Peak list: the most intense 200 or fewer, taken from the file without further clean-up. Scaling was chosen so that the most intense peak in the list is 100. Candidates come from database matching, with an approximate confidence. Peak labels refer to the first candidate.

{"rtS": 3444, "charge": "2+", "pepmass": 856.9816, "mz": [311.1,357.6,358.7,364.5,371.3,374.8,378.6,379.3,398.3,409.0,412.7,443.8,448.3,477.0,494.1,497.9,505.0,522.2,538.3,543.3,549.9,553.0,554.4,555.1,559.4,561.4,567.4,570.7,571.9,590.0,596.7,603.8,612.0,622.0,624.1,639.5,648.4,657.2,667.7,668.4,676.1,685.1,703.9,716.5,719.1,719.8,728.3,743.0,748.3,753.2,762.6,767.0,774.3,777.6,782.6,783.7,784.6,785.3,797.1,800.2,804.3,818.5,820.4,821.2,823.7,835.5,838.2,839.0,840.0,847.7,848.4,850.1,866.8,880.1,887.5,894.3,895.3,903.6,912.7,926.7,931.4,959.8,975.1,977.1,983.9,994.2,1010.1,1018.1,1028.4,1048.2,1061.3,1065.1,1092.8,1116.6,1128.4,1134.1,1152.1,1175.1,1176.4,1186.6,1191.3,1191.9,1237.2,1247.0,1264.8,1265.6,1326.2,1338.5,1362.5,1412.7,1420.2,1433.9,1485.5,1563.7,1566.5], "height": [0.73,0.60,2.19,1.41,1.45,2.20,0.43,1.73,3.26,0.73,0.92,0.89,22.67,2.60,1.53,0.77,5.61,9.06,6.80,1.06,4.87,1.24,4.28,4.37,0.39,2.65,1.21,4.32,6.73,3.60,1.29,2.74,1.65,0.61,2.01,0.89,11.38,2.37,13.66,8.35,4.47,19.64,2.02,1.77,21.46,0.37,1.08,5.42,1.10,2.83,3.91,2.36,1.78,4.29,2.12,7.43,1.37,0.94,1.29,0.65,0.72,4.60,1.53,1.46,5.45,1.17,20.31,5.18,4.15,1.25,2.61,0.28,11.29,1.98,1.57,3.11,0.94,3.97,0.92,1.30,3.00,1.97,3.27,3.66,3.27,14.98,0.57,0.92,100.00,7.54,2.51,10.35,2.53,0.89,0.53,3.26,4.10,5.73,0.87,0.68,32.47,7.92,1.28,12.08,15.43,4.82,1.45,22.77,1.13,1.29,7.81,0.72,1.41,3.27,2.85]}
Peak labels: y4 = 448.3; b4-NH3 = 505.0; b4 = 522.2; y6 = 648.4; a5 = 657.2; b5 = 685.1; y7 = 719.1; y9 = 931.4; b8 = 994.2; y10 = 1028.4; b9 = 1065.1; y11 = 1191.3; y12 = 1338.5; b14 = 1566.5
Match: LNFFYPLVASIPGFK (prob. 99%)
Mods: none
Molecular formula: C87H125N17O19
Error: +8.7 ppm
Explained intensity: 47%
Bonds covered: 8 of 14
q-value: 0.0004
Neutral mass: 1711.949 Da
Order not fixed by the main ion series: L1-F3, L7-V8, S10-I11, P12-F14

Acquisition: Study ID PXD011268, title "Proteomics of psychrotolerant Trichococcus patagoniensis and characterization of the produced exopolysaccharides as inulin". Sampled organism(s): Trichococcus patagoniensis. The sample: strain: DSM 18806T; material: cells; treatment: growth at 30 °C; extract: French press lysate, in-gel tryptic digest; fraction: gel slice b. The proteins had been digested by trypsin. Mass spectrometer: LTQ Orbitrap. Fragmentation method: CID. Fragment m/z values are accurate only to about 0.5.